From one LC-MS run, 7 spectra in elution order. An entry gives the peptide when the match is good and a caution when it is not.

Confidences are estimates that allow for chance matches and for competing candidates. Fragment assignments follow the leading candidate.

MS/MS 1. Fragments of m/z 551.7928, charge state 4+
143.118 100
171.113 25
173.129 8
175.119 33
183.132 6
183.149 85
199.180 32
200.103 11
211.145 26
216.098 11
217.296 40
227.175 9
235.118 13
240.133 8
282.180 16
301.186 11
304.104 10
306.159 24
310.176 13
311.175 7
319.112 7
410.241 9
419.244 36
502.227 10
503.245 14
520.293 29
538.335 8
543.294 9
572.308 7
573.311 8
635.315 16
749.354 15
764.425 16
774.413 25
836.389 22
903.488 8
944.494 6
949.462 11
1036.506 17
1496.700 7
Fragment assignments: 143.118 a2, 183.149 PI-CO internal, 419.244 y3, 175.119 y1, 520.293 y4, 211.145 PI internal, 171.113 b2, 306.159 y2, 836.389 y7, 1036.506 y9, 282.180 PIA internal, 635.315 y5, 749.354 y6, 235.118 PH internal, 949.462 y8, 200.103 AQ internal, 410.241 PIAQ internal, 538.335 PIAQK internal, 1496.700 y13
Leading candidate: AVPIAQKPEPHSLSNDTLMR (0.99)
Share of listed intensity explained: 66%
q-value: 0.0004
Protein match: Diablo IAP-binding mitochondrial protein (DIABLO, A0AAA9T9X9)
Species: Bos taurus
Specificity: one end was not made by the enzyme

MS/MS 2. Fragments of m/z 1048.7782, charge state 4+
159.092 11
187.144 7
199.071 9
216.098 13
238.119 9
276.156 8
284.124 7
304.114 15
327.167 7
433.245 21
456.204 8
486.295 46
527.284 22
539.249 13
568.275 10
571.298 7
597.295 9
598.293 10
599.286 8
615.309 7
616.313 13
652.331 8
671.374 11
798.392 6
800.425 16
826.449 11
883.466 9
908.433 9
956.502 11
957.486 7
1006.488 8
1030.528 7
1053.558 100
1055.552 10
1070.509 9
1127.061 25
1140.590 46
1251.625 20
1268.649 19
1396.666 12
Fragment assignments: 1053.558 y10, 486.295 y4, 1140.590 y11, 1127.061 b19++, 527.284 y10++, 1251.625 y12-NH3, 1268.649 y12, 800.425 y7, 216.098 QS internal, 1396.666 b25-NH3++, 671.374 y6, 956.502 y9, 159.092 immonium W, 568.275 PGVENA internal, 908.433 b15++, 1070.509 b18++, 276.156 y2, 1006.488 b17++, 327.167 PSAA internal
Leading candidate: DLWASKNENEETLERPVQLPSAAETLQSPGVENAPIEK at M+2 (0.90)
Share of listed intensity explained: 67%
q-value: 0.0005
Protein match: LIM domain and actin binding 1 (LIMA1, A0A3Q1MSV9)
Species: Bos taurus

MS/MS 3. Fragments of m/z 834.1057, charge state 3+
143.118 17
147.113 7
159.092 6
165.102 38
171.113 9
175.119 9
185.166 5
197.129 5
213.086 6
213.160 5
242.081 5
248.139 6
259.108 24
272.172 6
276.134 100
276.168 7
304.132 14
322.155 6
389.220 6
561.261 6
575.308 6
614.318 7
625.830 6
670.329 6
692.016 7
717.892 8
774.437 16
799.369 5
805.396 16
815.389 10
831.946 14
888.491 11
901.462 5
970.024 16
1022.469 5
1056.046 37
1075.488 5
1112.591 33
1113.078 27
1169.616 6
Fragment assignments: 276.134 b2, 1056.046 y20++, 1112.591 y21++, 259.108 b2-NH3, 143.118 IG-CO internal, 970.024 y18++, 774.437 y15++, 831.946 y16++, 888.491 y17++, 171.113 IG internal, 175.119 y1, 717.892 y14++, 614.318 y6, 389.220 b3, 248.139 a2, 561.261 b5, 575.308 y11++, 625.830 y12++
Leading candidate: FQIGDYLDIAITPPNRAPPTSGR at M+1 (0.99)
Share of listed intensity explained: 62%
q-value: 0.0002
Protein match: Histone deacetylase complex subunit SAP18 (SAP18, Q3T022)
Species: Bos taurus

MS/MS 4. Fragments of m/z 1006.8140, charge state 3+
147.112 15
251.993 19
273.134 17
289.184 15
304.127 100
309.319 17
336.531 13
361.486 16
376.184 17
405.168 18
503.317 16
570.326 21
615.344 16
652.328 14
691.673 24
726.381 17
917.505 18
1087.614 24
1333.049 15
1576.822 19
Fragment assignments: 1087.614 y10, 917.505 y8, 726.381 b6, 273.134 a2, 503.317 y5, 147.112 y1, 289.184 y3
Leading candidate: HYLQLAGDGDEELNNC(cam)TAVDWLTLAAK at M+1 (0.55)

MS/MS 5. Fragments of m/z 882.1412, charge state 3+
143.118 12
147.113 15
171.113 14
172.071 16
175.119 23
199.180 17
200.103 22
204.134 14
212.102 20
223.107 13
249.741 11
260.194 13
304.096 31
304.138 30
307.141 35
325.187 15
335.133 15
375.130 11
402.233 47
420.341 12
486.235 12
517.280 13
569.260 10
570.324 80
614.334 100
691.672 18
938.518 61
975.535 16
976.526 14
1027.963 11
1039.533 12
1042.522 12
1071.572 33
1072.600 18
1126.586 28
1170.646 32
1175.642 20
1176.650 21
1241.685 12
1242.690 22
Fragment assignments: 614.334 y5, 938.518 y8, 1071.572 b9, 1170.646 b10, 1126.586 y10, 1242.690 b11 isotope, 199.180 a2, 325.187 PNL internal, 147.113 y1, 517.280 y4, 260.194 y2, 1241.685 b11
Leading candidate: LLTIDRDLMVAQFSTPNLPPC(cam)LK at M+2 (0.90)
Share of listed intensity explained: 39%
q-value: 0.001
Protein match: Acylamino-acid-releasing enzyme (APEH, P80227)
Species: Bos taurus

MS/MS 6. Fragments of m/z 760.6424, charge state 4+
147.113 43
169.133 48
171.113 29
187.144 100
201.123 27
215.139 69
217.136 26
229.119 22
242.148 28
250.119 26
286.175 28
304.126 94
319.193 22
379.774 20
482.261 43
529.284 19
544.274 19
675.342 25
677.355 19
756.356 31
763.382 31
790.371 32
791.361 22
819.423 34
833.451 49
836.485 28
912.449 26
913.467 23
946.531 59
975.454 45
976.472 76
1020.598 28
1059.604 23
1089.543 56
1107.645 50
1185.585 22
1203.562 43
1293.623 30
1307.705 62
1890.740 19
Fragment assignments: 187.144 y3++, 975.454 b8, 147.113 y1, 1203.562 b10, 819.423 y15++, 790.371 b6, 242.148 VAA internal, 675.342 b5
Leading candidate: LREEFDQGLDVVLDDSQNVHDVAALLK at M+1 (0.90)
Share of listed intensity explained: 23%
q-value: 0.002
Protein match: Rho GTPase-activating protein 36 (ARHGAP36, A7MB27)
Species: Bos taurus

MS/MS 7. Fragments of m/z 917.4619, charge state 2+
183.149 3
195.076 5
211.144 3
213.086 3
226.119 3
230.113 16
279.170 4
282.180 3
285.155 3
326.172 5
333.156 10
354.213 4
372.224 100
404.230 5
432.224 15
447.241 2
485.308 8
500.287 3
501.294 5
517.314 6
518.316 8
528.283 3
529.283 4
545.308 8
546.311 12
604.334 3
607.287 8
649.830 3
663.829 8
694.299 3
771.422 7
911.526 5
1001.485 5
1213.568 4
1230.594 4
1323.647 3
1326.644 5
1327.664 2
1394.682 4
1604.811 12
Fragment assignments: 230.113 b2, 1604.811 y14, 607.287 b11-NH3++, 326.172 LPD internal, 911.526 y8, 1213.568 b11-NH3, 279.170 y2, 1230.594 b11, 1394.682 y12, 213.086 b2-NH3, 604.334 y5, 282.180 PLA internal, 694.299 PLAC(cam)DH internal, 1323.647 y11, 1327.664 b12
Leading candidate: TQPLAC(cam)DHPPLPDILF (0.90)
Share of listed intensity explained: 25%
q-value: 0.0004
Protein match: Lutropin subunit beta (LHB, P04651)
Species: Bos taurus
Specificity: one end was not made by the enzyme

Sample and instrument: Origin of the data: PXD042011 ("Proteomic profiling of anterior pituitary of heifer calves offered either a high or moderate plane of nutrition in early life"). This sample is of Bos taurus origin. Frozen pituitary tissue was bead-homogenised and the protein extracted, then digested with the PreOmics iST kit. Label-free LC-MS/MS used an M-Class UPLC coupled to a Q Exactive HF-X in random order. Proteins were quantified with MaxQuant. Conditions of this sample: material: anterior pituitary; treatment: high plane of nutrition; time: 21 weeks of age. The protein sample was treated with trypsin for digestion. How were the ions fragmented? By HCD.